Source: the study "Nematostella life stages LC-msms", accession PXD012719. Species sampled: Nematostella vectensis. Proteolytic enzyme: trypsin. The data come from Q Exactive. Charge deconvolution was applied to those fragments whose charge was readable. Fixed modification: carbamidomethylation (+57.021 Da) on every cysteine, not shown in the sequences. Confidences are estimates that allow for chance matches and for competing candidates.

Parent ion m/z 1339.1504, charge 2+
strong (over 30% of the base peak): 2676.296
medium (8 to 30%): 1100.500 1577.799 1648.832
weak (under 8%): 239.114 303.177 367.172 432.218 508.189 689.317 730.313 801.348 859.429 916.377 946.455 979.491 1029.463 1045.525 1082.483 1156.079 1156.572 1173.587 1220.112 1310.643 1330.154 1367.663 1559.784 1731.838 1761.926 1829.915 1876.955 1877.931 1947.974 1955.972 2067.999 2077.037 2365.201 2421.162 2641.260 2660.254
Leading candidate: THQSFEADLAPLGHQVSGIQEEAGR
Est. probability: 0.99
PTMs: none; Chemical formula: C114H177N35O40; Calculated monoisotopic mass: 2676.2892 Da; Precursor mass error: -1.1 ppm; Bonds covered: 17 of 24; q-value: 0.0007; Source protein: Spectrin beta chain (NEMVEDRAFT_v1g165235, A7S1C0); Residues: 1825-1849; Species: Nematostella vectensis; Stretches of unproven order: T1-H2, S4-F5, P11-L12, G18-I19, Q20-E21, A23-R25
Marked peaks:
303.177  y3
432.218  y4
689.317  y6
859.429  y8
946.455  y9
1045.525  y10
1173.587  y11
1577.799  y15
1648.832  y16
1761.926  y17
1876.955  y18
1947.974  y19
2077.037  y20
1156.079  y22++
1220.112  y23++
239.114  b2
367.172  b3
730.313  b6
801.348  b7
916.377  b8
1029.463  b9
1100.500  b10
1310.643  b12
1367.663  b13
1731.838  b16
1156.572  y11-NH3
1559.784  y15-H2O
2421.162  y23-H2O
1082.483  b10-H2O
1330.154  prec-H2O++